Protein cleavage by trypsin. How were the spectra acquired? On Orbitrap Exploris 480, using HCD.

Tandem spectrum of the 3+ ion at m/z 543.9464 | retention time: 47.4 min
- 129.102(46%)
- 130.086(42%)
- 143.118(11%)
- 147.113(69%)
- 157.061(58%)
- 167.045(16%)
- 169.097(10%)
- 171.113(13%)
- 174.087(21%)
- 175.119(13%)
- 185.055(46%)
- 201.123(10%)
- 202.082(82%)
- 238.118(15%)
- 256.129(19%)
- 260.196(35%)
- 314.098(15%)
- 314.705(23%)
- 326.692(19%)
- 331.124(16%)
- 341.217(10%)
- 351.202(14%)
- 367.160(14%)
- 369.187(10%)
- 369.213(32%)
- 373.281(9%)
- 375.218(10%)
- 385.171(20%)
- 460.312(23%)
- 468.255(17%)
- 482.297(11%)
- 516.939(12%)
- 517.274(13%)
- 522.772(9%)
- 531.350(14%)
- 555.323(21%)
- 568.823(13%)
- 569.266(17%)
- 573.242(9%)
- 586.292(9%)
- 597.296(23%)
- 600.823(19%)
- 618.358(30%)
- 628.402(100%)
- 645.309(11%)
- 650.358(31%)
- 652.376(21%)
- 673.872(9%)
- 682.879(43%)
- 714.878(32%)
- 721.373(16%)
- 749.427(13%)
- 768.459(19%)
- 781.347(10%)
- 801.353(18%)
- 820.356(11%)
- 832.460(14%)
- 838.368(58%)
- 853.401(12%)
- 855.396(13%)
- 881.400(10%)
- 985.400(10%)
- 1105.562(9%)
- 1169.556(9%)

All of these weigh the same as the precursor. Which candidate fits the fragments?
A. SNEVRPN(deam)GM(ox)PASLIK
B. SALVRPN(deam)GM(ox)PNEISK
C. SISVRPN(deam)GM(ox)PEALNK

Answer: A (SNEVRPN(deam)GM(ox)PASLIK).

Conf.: 90%
Peaks accounted for: 628.402 y6, 202.082 b2, 147.113 y1, 838.368 b8-NH3, 185.055 b2-NH3, 129.102 y1-H2O, 682.879 y13-CH4SO(2+), 130.086 y1-NH3, 260.196 y2, 714.878 y13(2+), 369.213 int(PASL), 650.358 y12(2+), 618.358 y12-CH4SO(2+), 460.312 y4, 314.705 y6(2+), 174.087 a2, 256.129 int(PAS), 768.459 y8-CH4SO, 600.823 y11(2+), 569.266 b5-NH3, 468.255 int(VRPN(deam)), 331.124 b3, 314.098 b3-NH3, 238.118 int(PAS-H2O), 832.460 y8, 531.350 y5, 855.396 b8, 568.823 y11-CH4SO(2+), 482.297 int(PASLI), 781.347 b7-NH3, 201.123 int(SL), 369.187 int(RPN(deam)), 985.400 b9-NH3, 169.097 int(PA), 522.772 y10(2+), 586.292 b5, 373.281 y3